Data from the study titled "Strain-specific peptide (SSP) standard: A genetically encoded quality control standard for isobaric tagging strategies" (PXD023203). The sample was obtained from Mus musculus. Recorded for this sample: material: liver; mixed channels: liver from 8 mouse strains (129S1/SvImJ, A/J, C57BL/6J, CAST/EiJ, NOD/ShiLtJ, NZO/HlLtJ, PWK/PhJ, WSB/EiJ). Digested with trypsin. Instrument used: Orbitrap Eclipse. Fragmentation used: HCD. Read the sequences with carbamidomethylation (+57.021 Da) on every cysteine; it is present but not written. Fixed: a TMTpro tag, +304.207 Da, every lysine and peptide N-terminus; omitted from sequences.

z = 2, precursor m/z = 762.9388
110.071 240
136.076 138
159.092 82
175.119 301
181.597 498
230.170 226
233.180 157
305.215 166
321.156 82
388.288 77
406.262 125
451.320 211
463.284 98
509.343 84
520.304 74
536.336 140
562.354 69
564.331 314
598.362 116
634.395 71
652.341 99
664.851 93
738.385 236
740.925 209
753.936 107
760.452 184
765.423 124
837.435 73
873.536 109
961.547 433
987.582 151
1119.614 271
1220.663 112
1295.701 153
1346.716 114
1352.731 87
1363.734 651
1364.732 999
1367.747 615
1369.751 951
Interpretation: TGTPVLGGLSYR - 0.99
Molecular formula: C62[13C]7H114N16[15N]2O20 | Theoretical neutral mass: 1523.8632 Da | Share of listed intensity explained: 31% | Protein: Arginase-1 (Arg1, Q61176) | Location: 244-255 | Termini: one end was not made by the enzyme | Residues whose order the peaks leave open: P4-V5, L9-Y11
Peak assignments: imm. Y at 136.076 | y1 at 175.119 | intact tag at 305.215 | y2-NH3 at 321.156 | b1 at 406.262 | b2 at 463.284 | a3 at 536.336 | b3 at 564.331 | y6 at 652.341 | precursor-H2O++ at 753.936 | b5 at 760.452 | y7 at 765.423 | b6 at 873.536 | y9 at 961.547 | b8 at 987.582 | y11 at 1119.614